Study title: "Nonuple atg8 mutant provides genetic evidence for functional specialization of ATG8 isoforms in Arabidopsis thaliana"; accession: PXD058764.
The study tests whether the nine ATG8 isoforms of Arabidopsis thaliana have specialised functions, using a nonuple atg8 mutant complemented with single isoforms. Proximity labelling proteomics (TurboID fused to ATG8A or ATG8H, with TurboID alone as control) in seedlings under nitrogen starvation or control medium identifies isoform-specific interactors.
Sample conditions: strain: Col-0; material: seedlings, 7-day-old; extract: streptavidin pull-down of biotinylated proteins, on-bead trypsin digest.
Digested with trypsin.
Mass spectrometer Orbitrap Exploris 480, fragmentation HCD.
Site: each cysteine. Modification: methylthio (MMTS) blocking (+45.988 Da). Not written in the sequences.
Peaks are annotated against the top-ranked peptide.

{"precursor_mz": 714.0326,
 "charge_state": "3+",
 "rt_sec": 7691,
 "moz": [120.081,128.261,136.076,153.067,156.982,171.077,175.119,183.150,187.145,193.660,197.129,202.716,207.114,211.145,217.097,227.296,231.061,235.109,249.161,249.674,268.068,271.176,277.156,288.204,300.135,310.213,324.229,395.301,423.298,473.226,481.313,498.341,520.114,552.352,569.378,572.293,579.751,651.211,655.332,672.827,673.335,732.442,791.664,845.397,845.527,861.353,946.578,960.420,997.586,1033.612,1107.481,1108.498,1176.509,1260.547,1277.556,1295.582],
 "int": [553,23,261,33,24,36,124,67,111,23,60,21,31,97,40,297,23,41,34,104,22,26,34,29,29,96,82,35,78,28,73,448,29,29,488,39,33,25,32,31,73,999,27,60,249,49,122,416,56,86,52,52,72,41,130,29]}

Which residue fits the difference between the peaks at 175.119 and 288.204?
Here the gap is 113.085, a match for leucine or isoleucine (L/I) with its residue mass of 113.084.

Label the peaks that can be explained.
y6: 732.44
Imm-F: 120.08
y5: 569.38
y4: 498.34
b9: 960.42
Imm-Y: 136.08
y7: 845.53
b12-H2O: 1277.56
y1: 175.12
y8: 946.58
y4++: 249.67
int PI: 211.15
b3: 310.21
y9: 1033.61
int PII: 324.23
b4: 423.30
y4-NH3: 481.31
b11-H2O: 1176.51
int PI-CO: 183.15
b8: 845.40
b2: 197.13
b10: 1107.48
int FS: 235.11
int FS-H2O: 217.10
b5: 572.29
a4: 395.30
int LY: 277.16
int LY-CO: 249.16
b6-H2O: 655.33
int FS-CO: 207.11
y5-NH3: 552.35
y2: 288.20
int PIIC: 473.23
y2-NH3: 271.18
int N[Deamidated]D: 231.06

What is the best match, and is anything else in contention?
{"VPIICTGN[Deamidated]DFSTLYAPLIR": "95%"}

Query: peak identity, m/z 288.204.
The ion observed at m/z 288.204 is y2. It represents the last 2 residues (IR), charge 1+.